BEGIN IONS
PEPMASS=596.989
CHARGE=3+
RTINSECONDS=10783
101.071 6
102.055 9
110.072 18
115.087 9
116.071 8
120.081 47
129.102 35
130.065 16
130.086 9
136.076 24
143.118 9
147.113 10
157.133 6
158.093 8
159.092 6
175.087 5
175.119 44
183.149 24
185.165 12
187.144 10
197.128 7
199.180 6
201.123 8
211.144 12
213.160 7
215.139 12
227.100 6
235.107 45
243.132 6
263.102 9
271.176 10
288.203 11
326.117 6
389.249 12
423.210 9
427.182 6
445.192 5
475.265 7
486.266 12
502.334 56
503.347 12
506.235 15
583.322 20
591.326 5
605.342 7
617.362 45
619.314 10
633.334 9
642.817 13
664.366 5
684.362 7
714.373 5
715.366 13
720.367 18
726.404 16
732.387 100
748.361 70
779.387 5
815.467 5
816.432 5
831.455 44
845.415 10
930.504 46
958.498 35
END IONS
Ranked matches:
* DFSRLEPLVN[Deamidated]DLTLR | 0.99
Mods: deamidation on N10
Chemical formula: C79H129N21O26
Calculated mass: 1787.9418 Da
Matched intensity: 73%
Backbone bonds with an ion: 12 of 14
Protein match: Inhibitor of nuclear factor kappa-B kinase-interacting protein (IKBIP, Q70UQ0)
Protein's organism: Homo sapiens
Precursor neutral mass: 1787.945 Da
Residues whose order the peaks leave open: D1-F2, S3-R4
Fragment annotation: 102.055: imm. E, 120.081: imm. F, 158.093: y1-NH3, 175.119: y1, 183.149: int PL-CO, 185.165: int LV-CO, 187.144: int LT-CO, 197.128: int LT-H2O, 211.144: int PL, 213.160: int LV, 215.139: int LT, 227.100: int EP, 235.107: a2, 243.132: int LE, 263.102: b2, 271.176: y2-NH3, 288.203: y2, 389.249: y3, 423.210: b7++, 445.192: int N[Deamidated]DLT, 486.266: int SRLE, 502.334: y4, 506.235: b4, 591.326: a5, 617.362: y5, 619.314: b5, 714.373: y6-H2O, 715.366: y6-NH3, 720.367: a6, 732.387: y6, 748.361: b6, 831.455: y7, 845.415: b7, 930.504: a8, 958.498: b8

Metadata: Material from Homo sapiens was analysed. Conditions of this sample: material: primary fibroblasts; treatment: untreated control; extract: cytoplasmic fraction; method: LC-MS/MS data-dependent, Q Exactive, label-free. Enzyme: trypsin. Fragmentation = HCD.